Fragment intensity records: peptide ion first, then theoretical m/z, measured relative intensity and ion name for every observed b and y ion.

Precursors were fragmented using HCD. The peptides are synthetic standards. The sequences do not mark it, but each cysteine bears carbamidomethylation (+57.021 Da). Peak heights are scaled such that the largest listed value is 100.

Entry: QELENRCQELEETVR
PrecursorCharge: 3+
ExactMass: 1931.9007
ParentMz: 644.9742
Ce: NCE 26
peaks:
  175.119: 9  # y1
  258.108: 20  # b2
  274.187: 2  # y2
  371.193: 6  # b3
  373.706: 6  # y6++
  375.235: 13  # y3
  465.709: 7  # b7++
  504.278: 30  # y4
  633.320: 79  # y5
  660.322: 14  # y10++
  717.344: 59  # y11++
  746.404: 43  # y6
  781.865: 60  # y12++
  838.407: 100  # y13++
  875.447: 21  # y7
  902.928: 21  # y14++
  930.410: 6  # b7
  1003.505: 2  # y8
  1163.536: 2  # y9

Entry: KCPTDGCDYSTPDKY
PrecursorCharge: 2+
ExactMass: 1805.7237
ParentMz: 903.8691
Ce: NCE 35
peaks:
  289.133: 82  # b2
  310.176: 60  # y2
  425.203: 16  # y3
  522.256: 100  # y4
  602.260: 21  # b5
  623.304: 22  # y5
  710.336: 21  # y6
  759.806: 12  # y13++
  873.399: 19  # y7
  934.339: 15  # b8
  988.426: 7  # y8
  1184.435: 5  # b10
  1205.478: 23  # y10
  1285.482: 8  # b11
  1320.505: 6  # y11
  1518.605: 16  # y13

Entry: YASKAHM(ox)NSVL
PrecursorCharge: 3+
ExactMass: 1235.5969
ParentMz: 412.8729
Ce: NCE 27
peaks:
  132.102: 100  # y1
  231.170: 3  # y2
  235.108: 41  # b2
  322.140: 5  # b3
  329.669: 2  # b6++
  403.187: 8  # b7++
  450.235: 2  # b4
  460.208: 41  # b8++
  503.724: 90  # b9++
  537.274: 2  # y10++
  553.258: 10  # b10++
  658.331: 7  # b6
  805.366: 2  # b7
  919.409: 2  # b8
  1006.441: 2  # b9

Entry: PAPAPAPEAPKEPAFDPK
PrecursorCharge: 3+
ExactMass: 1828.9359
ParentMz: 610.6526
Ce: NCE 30
peaks:
  147.113: 6  # y1
  169.097: 61  # b2
  244.166: 100  # y2
  266.150: 8  # b3
  337.187: 21  # b4
  359.193: 2  # y3
  434.240: 1  # b5
  505.277: 3  # b6
  514.774: 3  # y9++
  550.293: 4  # y10++
  578.803: 1  # b12++
  602.330: 3  # b7
  663.340: 32  # y12++
  674.351: 8  # y6
  698.859: 5  # y13++
  731.372: 3  # b8
  747.385: 66  # y14++
  782.904: 12  # y15++
  793.896: 5  # b16++
  802.409: 3  # b9
  803.393: 3  # y7
  831.430: 30  # y16++
  866.949: 4  # y17++
  931.488: 1  # y8
  1028.541: 8  # y9
  1099.578: 2  # y10
  1156.600: 1  # b12
  1325.674: 5  # y12
  1396.711: 1  # y13

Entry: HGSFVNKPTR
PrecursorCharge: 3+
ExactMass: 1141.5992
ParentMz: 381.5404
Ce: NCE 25
peaks:
  175.119: 11  # y1
  187.113: 8  # y3++
  195.088: 4  # b2
  251.161: 6  # y4++
  276.167: 3  # y2
  282.120: 3  # b3
  308.182: 5  # y5++
  373.219: 100  # y3
  429.188: 31  # b4
  501.314: 10  # y4
  503.277: 22  # y9++
  528.257: 24  # b5
  615.357: 16  # y5
  642.299: 15  # b6
  714.426: 2  # y6

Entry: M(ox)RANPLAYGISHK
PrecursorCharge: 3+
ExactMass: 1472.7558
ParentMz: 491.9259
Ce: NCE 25
peaks:
  147.113: 3  # y1
  245.116: 5  # b4++
  271.158: 3  # y5++
  284.172: 3  # y2
  293.642: 48  # b5++
  350.184: 25  # b6++
  352.690: 20  # y6++
  371.204: 8  # y3
  385.703: 27  # b7++
  388.208: 8  # y7++
  467.234: 6  # b8++
  484.288: 4  # y4
  489.224: 100  # b4
  493.277: 4  # y9++
  495.745: 2  # b9++
  541.309: 35  # y5
  664.332: 1  # b12++
  699.361: 12  # b6
  704.373: 51  # y6
  770.398: 28  # b7
  775.410: 84  # y7
  888.494: 2  # y8
  990.483: 2  # b9